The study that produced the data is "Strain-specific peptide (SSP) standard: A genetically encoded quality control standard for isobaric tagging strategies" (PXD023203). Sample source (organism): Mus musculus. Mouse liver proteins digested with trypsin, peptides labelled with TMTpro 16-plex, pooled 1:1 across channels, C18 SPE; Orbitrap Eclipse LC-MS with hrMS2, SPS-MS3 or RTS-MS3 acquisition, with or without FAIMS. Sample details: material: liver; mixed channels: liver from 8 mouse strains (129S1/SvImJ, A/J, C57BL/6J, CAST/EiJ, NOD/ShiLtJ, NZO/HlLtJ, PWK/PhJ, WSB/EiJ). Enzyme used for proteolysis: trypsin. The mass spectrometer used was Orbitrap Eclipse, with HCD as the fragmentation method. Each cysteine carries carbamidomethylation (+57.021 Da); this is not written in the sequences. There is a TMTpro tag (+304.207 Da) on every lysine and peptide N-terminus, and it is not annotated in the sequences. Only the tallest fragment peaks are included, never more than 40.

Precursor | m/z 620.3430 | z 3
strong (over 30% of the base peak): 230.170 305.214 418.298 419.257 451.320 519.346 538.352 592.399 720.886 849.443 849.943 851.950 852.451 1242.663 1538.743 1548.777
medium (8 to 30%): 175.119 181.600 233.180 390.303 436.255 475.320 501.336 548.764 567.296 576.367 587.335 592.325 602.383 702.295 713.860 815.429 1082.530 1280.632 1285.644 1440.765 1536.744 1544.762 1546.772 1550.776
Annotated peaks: none made
Match: unassigned